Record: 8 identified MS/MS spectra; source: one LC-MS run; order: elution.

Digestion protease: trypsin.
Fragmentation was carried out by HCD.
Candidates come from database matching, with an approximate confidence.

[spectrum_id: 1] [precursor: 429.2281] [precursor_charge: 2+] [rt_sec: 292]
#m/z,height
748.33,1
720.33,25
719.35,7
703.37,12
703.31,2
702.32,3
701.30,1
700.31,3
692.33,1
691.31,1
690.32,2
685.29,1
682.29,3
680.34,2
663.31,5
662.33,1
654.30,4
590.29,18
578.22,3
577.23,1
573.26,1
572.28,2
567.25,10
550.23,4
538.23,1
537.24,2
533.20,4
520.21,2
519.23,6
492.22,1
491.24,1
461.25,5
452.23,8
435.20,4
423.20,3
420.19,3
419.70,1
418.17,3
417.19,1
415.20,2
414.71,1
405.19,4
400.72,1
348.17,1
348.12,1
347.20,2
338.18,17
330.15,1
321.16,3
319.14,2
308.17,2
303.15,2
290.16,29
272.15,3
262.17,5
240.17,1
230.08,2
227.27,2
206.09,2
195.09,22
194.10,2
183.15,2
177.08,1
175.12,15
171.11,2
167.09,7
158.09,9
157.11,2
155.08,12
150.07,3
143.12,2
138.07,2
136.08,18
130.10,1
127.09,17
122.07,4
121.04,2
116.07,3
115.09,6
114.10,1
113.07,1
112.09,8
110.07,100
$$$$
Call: PGIQDTAR
Assignment confidence: good, 95%
Elemental formula: C35H60N12O13
Intensity explained: 20%
Observed mass: 856.442 Da
Order not fixed by the main ion series: P1-G2, Q4-D5, T6-A7
Fragment matches:
* 112.09 = immonium R-NH3
* 127.09 = a2
* 155.08 = b2
* 157.11 = y1-H2O
* 158.09 = y1-NH3
* 175.12 = y1
* 240.17 = a3
* 347.20 = y3
* 572.28 = y5-H2O
* 573.26 = y5-NH3
* 590.29 = y5
* 703.37 = y6

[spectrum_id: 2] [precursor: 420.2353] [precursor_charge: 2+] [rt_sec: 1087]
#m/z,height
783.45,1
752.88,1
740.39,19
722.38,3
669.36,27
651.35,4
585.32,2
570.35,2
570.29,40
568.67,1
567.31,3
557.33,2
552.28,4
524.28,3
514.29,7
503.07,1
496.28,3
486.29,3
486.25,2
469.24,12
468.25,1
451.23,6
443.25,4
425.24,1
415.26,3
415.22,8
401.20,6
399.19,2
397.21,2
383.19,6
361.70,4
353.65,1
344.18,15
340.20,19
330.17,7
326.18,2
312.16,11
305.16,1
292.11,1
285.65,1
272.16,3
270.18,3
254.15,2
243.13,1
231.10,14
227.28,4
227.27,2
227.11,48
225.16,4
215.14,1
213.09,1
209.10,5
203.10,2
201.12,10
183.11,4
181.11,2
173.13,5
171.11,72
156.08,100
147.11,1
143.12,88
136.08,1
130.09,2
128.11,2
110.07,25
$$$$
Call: VAVTELAH
Assignment confidence: firm, 99%
Elemental formula: C37H62N10O12
Intensity explained: 89%
Observed mass: 838.456 Da
Order not fixed by the main ion series: none
Fragment matches:
* 110.07 = immonium H
* 143.12 = a2
* 156.08 = y1
* 171.11 = b2
* 173.13 = int(VT-CO)
* 183.11 = int(VT-H2O)
* 201.12 = int(VT)
* 203.10 = int(TE-CO)
* 209.10 = y2-H2O
* 213.09 = int(TE-H2O)
* 215.14 = int(EL-CO)
* 227.11 = y2
* 231.10 = int(TE)
* 243.13 = int(EL)
* 254.15 = int(AVT-H2O)
* 270.18 = b3
* 272.16 = int(AVT)
* 285.65 = y5^2+
* 312.16 = int(VTE-H2O)
* 326.18 = y6-H2O^2+
* 330.17 = int(VTE)
* 340.20 = y3
* 344.18 = int(TEL)
* 361.70 = y7-H2O^2+
* 401.20 = int(AVTE)
* 415.22 = int(TELA)
* 443.25 = int(VTEL)
* 451.23 = y4-H2O
* 469.24 = y4
* 552.28 = y5-H2O
* 570.29 = y5
* 651.35 = y6-H2O
* 669.36 = y6
* 722.38 = y7-H2O
* 740.39 = y7

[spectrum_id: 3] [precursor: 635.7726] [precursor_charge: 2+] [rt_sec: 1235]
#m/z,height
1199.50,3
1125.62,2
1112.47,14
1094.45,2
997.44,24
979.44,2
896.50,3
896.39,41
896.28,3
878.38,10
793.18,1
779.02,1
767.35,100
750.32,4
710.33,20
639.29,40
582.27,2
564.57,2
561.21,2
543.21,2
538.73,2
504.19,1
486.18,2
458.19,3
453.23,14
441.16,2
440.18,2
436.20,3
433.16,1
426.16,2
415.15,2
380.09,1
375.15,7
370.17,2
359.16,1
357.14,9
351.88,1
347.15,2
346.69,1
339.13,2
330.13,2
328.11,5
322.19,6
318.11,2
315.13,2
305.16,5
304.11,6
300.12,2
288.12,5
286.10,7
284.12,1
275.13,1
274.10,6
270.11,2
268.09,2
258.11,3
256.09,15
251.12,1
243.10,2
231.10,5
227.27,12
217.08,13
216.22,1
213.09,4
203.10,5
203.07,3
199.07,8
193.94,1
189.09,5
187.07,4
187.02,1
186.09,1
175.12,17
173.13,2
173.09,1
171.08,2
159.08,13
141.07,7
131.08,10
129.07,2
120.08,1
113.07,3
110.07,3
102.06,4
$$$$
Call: ASDTEGAGEMFR
Assignment confidence: firm, 99%
Elemental formula: C51H79N15O21S
Intensity explained: 86%
Observed mass: 1269.531 Da
Order not fixed by the main ion series: none
Fragment matches:
* 102.06 = immonium E
* 120.08 = immonium F
* 129.07 = int(GA)
* 131.08 = a2
* 141.07 = b2-H2O
* 159.08 = b2
* 175.12 = y1
* 186.09 = int(GAG)
* 187.07 = int(EG)
* 189.09 = int(DT-CO)
* 199.07 = int(DT-H2O)
* 203.07 = int(SD)
* 203.10 = int(TE-CO)
* 213.09 = int(TE-H2O)
* 217.08 = int(DT)
* 231.10 = int(TE)
* 256.09 = b3-H2O
* 258.11 = int(EGA)
* 270.11 = int(TEG-H2O)
* 274.10 = b3
* 286.10 = int(SDT-H2O)
* 288.12 = int(TEG)
* 304.11 = int(SDT)
* 305.16 = y2-NH3
* 315.13 = int(EGAG)
* 318.11 = int(GEM)
* 322.19 = y2
* 347.15 = y6-NH3^2+
* 357.14 = b4-H2O
* 359.16 = int(TEGA)
* 375.15 = b4
* 433.16 = int(SDTE)
* 436.20 = y3-NH3
* 453.23 = y3
* 486.18 = b5-H2O
* 504.19 = b5
* 543.21 = b6-H2O
* 561.21 = b6
* 582.27 = y4
* 639.29 = y5
* 710.33 = y6
* 750.32 = y7-NH3
* 767.35 = y7
* 878.38 = y8-H2O
* 896.39 = y8
* 979.44 = y9-H2O
* 997.44 = y9
* 1094.45 = y10-H2O
* 1112.47 = y10
* 1199.50 = y11

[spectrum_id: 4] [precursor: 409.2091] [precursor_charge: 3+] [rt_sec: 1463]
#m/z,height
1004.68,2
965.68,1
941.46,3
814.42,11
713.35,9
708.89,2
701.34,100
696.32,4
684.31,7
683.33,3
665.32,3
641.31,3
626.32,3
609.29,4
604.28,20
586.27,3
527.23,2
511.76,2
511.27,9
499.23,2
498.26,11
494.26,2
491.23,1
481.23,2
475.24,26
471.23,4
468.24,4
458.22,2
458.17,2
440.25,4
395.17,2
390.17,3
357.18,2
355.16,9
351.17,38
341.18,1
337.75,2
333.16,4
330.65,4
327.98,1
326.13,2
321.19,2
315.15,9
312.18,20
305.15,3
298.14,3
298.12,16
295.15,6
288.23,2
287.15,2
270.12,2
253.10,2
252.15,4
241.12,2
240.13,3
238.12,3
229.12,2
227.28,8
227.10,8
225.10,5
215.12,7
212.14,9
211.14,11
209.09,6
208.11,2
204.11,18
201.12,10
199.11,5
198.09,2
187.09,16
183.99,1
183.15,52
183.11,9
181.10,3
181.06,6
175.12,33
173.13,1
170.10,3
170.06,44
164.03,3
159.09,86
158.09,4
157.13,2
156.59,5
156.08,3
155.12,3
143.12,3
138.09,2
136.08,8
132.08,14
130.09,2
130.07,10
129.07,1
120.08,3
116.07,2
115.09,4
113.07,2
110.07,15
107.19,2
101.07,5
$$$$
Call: WQPLPEYHR
Assignment confidence: firm, 99%
Elemental formula: C58H80N16O14
Intensity explained: 62%
Observed mass: 1224.605 Da
Order not fixed by the main ion series: W1-Q2
Fragment matches:
* 101.07 = immonium Q
* 110.07 = immonium H
* 136.08 = immonium Y
* 156.59 = y2^2+
* 158.09 = y1-NH3
* 159.09 = immonium W
* 175.12 = y1
* 183.15 = int(PL-CO)
* 199.11 = int(PE-CO)
* 209.09 = int(PE-H2O)
* 211.14 = int(PL)
* 227.10 = int(PE)
* 238.12 = y3^2+
* 287.15 = a2
* 295.15 = y2-NH3
* 298.12 = b2-NH3
* 312.18 = y2
* 315.15 = b2
* 351.17 = y5^2+
* 390.17 = int(PEY)
* 395.17 = b3-NH3
* 458.22 = y3-NH3
* 475.24 = y3
* 511.27 = y8-H2O^2+
* 511.76 = y8-NH3^2+
* 527.23 = int(PEYH)
* 586.27 = y4-H2O
* 604.28 = y4
* 683.33 = y5-H2O
* 684.31 = y5-NH3
* 701.34 = y5
* 814.42 = y6

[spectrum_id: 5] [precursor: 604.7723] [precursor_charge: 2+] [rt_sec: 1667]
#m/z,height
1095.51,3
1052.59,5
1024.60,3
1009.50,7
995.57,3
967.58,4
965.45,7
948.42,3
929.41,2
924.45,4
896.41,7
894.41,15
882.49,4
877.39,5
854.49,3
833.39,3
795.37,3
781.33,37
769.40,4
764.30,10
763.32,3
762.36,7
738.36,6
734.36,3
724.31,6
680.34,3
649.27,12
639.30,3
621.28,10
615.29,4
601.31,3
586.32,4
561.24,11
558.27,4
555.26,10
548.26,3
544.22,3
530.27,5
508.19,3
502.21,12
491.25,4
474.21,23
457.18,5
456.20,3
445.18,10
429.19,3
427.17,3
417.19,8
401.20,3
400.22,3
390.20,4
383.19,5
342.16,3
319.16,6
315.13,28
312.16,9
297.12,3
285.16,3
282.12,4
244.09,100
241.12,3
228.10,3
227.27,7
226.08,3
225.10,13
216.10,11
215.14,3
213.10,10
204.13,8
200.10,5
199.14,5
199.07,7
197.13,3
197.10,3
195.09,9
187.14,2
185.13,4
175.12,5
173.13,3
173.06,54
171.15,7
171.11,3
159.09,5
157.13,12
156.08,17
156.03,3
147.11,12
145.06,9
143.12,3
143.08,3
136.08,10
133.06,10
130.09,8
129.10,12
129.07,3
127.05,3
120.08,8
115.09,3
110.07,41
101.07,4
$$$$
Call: DGAALGYSHGFN
Assignment confidence: firm, 99%
Elemental formula: C53H73N15O18
Intensity explained: 61%
Observed mass: 1207.530 Da
Order not fixed by the main ion series: D1-G2, H9-G10
Fragment matches:
* 101.07 = int(GA-CO)
* 110.07 = immonium H
* 115.09 = int(AA-CO)
* 120.08 = immonium F
* 129.07 = int(GA)
* 133.06 = y1
* 136.08 = immonium Y
* 143.08 = int(AA)
* 143.12 = int(LG-CO)
* 145.06 = a2
* 157.13 = int(AL-CO)
* 171.11 = int(LG)
* 173.06 = b2
* 185.13 = int(AL)
* 195.09 = int(HG)
* 197.10 = int(SH-CO)
* 200.10 = int(GAA)
* 216.10 = a3
* 225.10 = int(SH)
* 226.08 = b3-H2O
* 244.09 = b3
* 282.12 = int(SHG)
* 297.12 = b4-H2O
* 315.13 = b4
* 342.16 = int(HGF)
* 429.19 = int(SHGF)
* 445.18 = int(GYSH)
* 456.20 = b10-H2O^2+
* 457.18 = y4-NH3
* 474.21 = y4
* 544.22 = y5-NH3
* 561.24 = y5
* 724.31 = y6
* 763.32 = y7-H2O
* 764.30 = y7-NH3
* 781.33 = y7
* 877.39 = y8-NH3
* 894.41 = y8
* 929.41 = b10
* 948.42 = y9-NH3
* 965.45 = y9

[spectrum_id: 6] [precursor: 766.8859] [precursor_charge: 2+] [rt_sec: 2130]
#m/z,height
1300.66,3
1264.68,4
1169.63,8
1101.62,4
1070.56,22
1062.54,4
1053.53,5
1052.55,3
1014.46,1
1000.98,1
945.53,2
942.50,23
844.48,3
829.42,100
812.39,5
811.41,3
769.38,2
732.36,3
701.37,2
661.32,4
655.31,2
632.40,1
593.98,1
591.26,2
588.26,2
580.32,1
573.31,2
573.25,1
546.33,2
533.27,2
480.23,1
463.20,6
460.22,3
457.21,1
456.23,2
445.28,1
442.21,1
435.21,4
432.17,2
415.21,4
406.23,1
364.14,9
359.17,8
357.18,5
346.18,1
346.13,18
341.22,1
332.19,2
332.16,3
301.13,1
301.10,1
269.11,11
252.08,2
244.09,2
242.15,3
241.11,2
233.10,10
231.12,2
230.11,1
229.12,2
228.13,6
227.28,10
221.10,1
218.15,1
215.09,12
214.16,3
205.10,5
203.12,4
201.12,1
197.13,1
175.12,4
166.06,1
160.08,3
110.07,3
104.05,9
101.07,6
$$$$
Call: MTMVQLPAGATQER
Assignment confidence: firm, 99%
Elemental formula: C63H109N19O21S2
Intensity explained: 76%
Observed mass: 1531.757 Da
Order not fixed by the main ion series: M1-T2, G9-A10, T11-E13
Fragment matches:
* 101.07 = immonium Q
* 104.05 = immonium M
* 175.12 = y1
* 203.12 = int(MV-CO)
* 205.10 = a2
* 214.16 = int(QL-CO)
* 215.09 = b2-H2O
* 228.13 = int(VQ)
* 230.11 = int(TQ)
* 231.12 = int(MV)
* 233.10 = b2
* 242.15 = int(QL)
* 332.16 = int(TMV)
* 341.22 = int(VQL)
* 346.13 = b3-H2O
* 359.17 = int(MVQ)
* 364.14 = b3
* 415.21 = y8^2+
* 435.21 = a4
* 460.22 = int(TMVQ)
* 463.20 = b4
* 533.27 = y4
* 573.25 = b5-H2O
* 591.26 = b5
* 661.32 = y6
* 732.36 = y7
* 811.41 = y8-H2O
* 812.39 = y8-NH3
* 829.42 = y8
* 942.50 = y9
* 1052.55 = y10-H2O
* 1053.53 = y10-NH3
* 1070.56 = y10
* 1169.63 = y11
* 1300.66 = y12

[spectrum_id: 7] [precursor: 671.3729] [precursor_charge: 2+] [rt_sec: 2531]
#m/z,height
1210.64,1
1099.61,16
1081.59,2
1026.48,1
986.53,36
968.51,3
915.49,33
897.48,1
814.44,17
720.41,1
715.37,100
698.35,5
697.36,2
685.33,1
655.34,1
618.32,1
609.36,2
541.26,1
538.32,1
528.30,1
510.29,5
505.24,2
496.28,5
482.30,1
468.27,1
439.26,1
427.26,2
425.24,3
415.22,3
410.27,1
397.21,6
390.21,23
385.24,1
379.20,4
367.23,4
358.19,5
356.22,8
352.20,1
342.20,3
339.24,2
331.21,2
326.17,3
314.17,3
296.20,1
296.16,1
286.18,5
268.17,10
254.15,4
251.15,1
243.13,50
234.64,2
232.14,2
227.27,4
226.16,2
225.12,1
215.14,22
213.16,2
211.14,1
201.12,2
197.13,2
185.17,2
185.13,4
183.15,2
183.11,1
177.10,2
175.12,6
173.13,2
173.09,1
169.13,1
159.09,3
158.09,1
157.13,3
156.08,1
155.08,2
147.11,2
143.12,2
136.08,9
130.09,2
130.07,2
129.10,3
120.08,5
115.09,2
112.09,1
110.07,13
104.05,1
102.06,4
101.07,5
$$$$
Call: LEIATVPLDSGAR
Assignment confidence: firm, 99%
Elemental formula: C58H100N16O20
Intensity explained: 79%
Observed mass: 1340.731 Da
Order not fixed by the main ion series: L1-E2, S10-A12
Fragment matches:
* 102.06 = immonium E
* 112.09 = immonium R-NH3
* 155.08 = int(AT-H2O)
* 157.13 = int(IA-CO)
* 158.09 = y1-NH3
* 169.13 = int(VP-CO)
* 173.09 = int(AT)
* 173.13 = int(TV-CO)
* 175.12 = y1
* 183.11 = int(TV-H2O)
* 183.15 = int(PL-CO)
* 185.13 = int(IA)
* 197.13 = int(VP)
* 201.12 = int(TV)
* 211.14 = int(PL)
* 215.14 = a2
* 225.12 = b2-H2O
* 243.13 = b2
* 268.17 = int(IAT-H2O)
* 286.18 = int(IAT)
* 296.16 = int(EIA-H2O)
* 314.17 = int(EIA)
* 326.17 = int(PLD)
* 356.22 = b3
* 358.19 = y7^2+
* 385.24 = int(IATV)
* 390.21 = y4
* 415.22 = int(EIAT)
* 425.24 = int(VPLD)
* 427.26 = b4
* 505.24 = y5
* 510.29 = b5-H2O
* 528.30 = b5
* 541.26 = int(PLDSGA)
* 609.36 = b6-H2O
* 618.32 = y6
* 697.36 = y7-H2O
* 698.35 = y7-NH3
* 715.37 = y7
* 814.44 = y8
* 897.48 = y9-H2O
* 915.49 = y9
* 968.51 = y10-H2O
* 986.53 = y10
* 1081.59 = y11-H2O
* 1099.61 = y11
* 1210.64 = y12-H2O

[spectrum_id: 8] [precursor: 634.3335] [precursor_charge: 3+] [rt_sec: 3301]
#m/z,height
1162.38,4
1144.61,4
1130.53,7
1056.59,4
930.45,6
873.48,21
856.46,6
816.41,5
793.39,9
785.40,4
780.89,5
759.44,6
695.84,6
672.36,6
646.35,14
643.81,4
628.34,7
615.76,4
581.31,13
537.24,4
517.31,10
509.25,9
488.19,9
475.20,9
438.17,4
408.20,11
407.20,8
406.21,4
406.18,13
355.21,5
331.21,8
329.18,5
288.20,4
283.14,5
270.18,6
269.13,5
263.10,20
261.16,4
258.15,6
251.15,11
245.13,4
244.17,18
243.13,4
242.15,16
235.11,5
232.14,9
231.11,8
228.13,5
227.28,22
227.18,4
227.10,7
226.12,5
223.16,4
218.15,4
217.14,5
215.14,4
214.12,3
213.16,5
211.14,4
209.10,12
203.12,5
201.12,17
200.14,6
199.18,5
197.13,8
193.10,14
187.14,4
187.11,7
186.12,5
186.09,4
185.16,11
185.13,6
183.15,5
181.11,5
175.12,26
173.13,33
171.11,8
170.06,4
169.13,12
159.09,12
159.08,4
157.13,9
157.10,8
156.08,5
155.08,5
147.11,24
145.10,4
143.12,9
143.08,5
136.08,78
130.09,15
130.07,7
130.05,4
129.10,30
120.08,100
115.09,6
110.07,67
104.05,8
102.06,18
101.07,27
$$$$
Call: VGLAGLFIEAHPDPEHAK
Assignment confidence: good, 90%
Elemental formula: C87H133N23O25
Intensity explained: 35%
Observed mass: 1899.979 Da
Order not fixed by the main ion series: V1-G2, G5-L6, F7-I8, E9-A10, P12-D13, P14-E15
Fragment matches:
* 102.06 = immonium E
* 110.07 = immonium H
* 120.08 = immonium F
* 129.10 = a2
* 130.09 = y1-NH3
* 147.11 = y1
* 157.10 = b2
* 200.14 = y2-H2O
* 201.12 = y2-NH3
* 218.15 = y2
* 242.15 = int(GLA)
* 270.18 = b3
* 355.21 = y3
* 581.31 = y5
* 628.34 = precursor-H2O^3+
* 695.84 = y12^2+
* 780.89 = y14^2+
* 793.39 = y7
* 816.41 = y15^2+
* 930.45 = y8
* 1130.53 = y10